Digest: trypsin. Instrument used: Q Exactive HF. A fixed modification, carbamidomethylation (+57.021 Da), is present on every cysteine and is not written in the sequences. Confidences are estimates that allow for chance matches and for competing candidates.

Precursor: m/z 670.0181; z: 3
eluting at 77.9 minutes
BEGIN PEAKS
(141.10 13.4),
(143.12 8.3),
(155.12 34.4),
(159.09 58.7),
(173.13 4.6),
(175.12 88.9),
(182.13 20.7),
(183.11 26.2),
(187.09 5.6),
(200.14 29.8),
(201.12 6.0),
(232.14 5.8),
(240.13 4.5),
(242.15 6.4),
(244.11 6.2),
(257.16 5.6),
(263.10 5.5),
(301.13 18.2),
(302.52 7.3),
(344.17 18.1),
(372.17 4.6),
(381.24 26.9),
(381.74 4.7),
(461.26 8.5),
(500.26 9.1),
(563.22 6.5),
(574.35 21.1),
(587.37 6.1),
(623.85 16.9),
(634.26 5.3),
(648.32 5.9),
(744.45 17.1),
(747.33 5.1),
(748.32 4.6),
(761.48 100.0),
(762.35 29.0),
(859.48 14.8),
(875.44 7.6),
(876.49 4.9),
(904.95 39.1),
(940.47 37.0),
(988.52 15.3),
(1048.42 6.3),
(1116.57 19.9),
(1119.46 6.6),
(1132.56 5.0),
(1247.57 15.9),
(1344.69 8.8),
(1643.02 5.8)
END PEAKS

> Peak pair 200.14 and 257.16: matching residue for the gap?
The observed gap, 57.02, agrees with the residue mass of glycine (G), 57.02.

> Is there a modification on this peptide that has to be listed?
None.

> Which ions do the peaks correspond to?
175.12 = y1, 761.48 = y6, 381.24 = y6++, 876.49 = y7, 623.85 = y10++, 904.95 = y15++, 940.47 = y16++, 200.14 = b2, 257.16 = b3, 500.26 = b5, 762.35 = b7, 875.44 = b8, 1132.56 = b10, 1247.57 = b11, 461.26 = y3-NH3, 574.35 = y4-NH3, 744.45 = y6-NH3, 859.48 = y7-NH3, 988.52 = y8-NH3, 1116.57 = y9-NH3, 1344.69 = y11-NH3, 182.13 = b2-H2O, 183.11 = b2-NH3, 240.13 = b3-NH3, 242.15 = int(IQ), 244.11 = int(GW), 263.10 = int(FD), 301.13 = int(GGW), 372.17 = int(AGGW), 159.09 = imm. W

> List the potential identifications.
KAGGWFDIQEDGILFRR
Conf.: confident
Not ruled out: none found